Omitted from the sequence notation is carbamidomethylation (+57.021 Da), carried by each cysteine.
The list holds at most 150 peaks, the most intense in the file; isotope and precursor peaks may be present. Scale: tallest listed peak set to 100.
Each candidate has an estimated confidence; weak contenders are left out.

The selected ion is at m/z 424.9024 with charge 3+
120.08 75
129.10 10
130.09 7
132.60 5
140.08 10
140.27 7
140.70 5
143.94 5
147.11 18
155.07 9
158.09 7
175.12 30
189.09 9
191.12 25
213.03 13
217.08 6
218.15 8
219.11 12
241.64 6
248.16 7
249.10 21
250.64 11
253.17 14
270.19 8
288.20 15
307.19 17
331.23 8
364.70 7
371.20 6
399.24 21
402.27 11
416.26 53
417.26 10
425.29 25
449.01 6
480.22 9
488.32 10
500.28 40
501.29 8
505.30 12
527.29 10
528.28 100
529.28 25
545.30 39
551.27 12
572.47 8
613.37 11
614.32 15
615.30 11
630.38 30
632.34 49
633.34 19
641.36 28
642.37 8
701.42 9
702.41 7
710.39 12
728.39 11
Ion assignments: y1 +R = 175.12; y2 +I = 288.20; y3 +Q = 416.26; y4 +E = 545.30; y5 +S = 632.34; b2 +LR = 270.19; b3 +E = 399.24; b4 +E = 528.28; b5 +L = 641.36; b6 +S = 728.39; b6²⁺ = 364.70; y1-NH3 = 158.09; y4-H2O = 527.29; y5-H2O = 614.32; y5-NH3 = 615.30; b2-NH3 = 253.17; b3-H2O²⁺ = 191.12; b6-H2O = 710.39; a4 = 500.28; a5 = 613.37; internal-SE-CO = 189.09; internal-SE = 217.08; internal-EQI = 371.20; y3 isotope = 417.26; a4 isotope = 501.29; b4 isotope = 529.28; y5 isotope = 633.34; b5 isotope = 642.37
Putative peptide: LREELSEQIR
Conf.: 0.99
Competing matches: -
Calculated mass: 1271.6834 Da
Error: +1.6 ppm
Share of listed intensity explained: 60%

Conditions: The sample was digested using trypsin. Precursors were fragmented using HCD; instrument: Q Exactive HF.